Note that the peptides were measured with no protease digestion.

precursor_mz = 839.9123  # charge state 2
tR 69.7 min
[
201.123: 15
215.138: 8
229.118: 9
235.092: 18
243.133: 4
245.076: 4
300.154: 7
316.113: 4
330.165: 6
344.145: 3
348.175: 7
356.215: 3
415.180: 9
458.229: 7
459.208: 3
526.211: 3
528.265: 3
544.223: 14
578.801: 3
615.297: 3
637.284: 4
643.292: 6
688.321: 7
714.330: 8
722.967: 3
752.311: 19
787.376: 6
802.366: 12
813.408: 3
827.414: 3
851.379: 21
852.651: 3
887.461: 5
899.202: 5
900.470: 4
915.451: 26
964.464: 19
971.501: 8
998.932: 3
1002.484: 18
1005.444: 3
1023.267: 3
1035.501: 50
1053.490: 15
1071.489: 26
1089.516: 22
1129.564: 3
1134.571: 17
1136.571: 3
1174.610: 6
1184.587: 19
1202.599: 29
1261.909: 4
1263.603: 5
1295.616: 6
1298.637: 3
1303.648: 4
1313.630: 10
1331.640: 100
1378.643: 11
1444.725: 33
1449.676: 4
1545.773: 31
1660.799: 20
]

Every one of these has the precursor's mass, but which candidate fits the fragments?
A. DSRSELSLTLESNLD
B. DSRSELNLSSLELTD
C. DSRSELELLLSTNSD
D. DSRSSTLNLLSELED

B. b and y ion matches: 2 for A, 12 for B, 2 for C and 3 for D.

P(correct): 99%
Interpreted peaks: 201.12: int(LS), 215.14: int(LT), 235.09: y2, 243.13: int(EL), 330.17: y3-H2O, 348.18: y3, 356.22: int(LEL), 458.23: b8(2+), 459.21: y4-H2O, 688.32: b6, 802.37: b7, 887.46: a8, 915.45: b8, 1002.48: b9, 1089.52: b10, 1174.61: a11, 1184.59: b11-H2O, 1202.60: b11, 1303.65: a12, 1313.63: b12-H2O, 1331.64: b12, 1444.73: b13, 1545.77: b14
Probable second peptide in the scan: DLADEVALVDVM(+15.99)EDK [z=2] - 229.12: b2, 300.15: b3, 415.18: b4, 544.22: b5, 637.28: y5, 643.29: b6, 714.33: b7, 752.31: y6, 827.41: b8, 851.38: y7, 964.46: y8, 1035.50: y9, 1134.57: y10, 1263.60: y11, 1378.64: y12, 1449.68: y13